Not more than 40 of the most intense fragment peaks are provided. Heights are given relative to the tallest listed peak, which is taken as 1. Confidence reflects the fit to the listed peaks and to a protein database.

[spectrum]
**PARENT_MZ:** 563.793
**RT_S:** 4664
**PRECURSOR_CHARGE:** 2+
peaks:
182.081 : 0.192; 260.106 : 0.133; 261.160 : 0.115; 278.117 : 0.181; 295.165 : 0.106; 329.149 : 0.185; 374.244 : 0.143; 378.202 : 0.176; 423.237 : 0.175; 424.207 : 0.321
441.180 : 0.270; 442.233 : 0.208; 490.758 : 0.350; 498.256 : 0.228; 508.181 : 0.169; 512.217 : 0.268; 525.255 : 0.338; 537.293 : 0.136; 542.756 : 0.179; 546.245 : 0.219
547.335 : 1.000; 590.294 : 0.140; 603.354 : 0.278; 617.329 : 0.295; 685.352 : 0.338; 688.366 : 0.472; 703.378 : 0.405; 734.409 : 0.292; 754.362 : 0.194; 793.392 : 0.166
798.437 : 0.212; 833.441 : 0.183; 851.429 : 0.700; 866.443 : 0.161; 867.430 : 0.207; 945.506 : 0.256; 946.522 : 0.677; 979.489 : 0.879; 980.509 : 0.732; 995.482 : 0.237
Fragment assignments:
| m/z | ion |
|---|---|
| 424.207 | y(3) |
| 537.293 | y(4) |
| 590.294 | b(5) |
| 703.378 | b(6) |
| 866.443 | b(7) |
| 995.482 | b(8) |
| 945.506 | y(8)-H2O |
Likeliest peptide: YQIANIYEL (90%); else FLNNTLLEY (5%)
Another sequence also explains some of the peaks.
Formula: C53H79N11O16
Calculated mass: 1125.5706 Da
Intensity explained: 14%
Backbone bonds with an ion: 4 of 8
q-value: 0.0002
Source protein: Intraflagellar transport protein 88 homolog (IFT88, Q13099)
Position in protein: 556-564
Probable second peptide in the scan: LLFDQAYQM (2+, m/z 564.77): y(2) 278.117, b(3) 374.244, y(3) 441.180, y(4) 512.217, b(5) 617.329, b(6) 688.366, b(7) 851.429, b(8) 979.489

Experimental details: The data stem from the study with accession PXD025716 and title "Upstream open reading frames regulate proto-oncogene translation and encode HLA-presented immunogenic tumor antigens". This sample is of Homo sapiens origin. These peptides were analyzed without prior protease digestion. Frag. method: CID.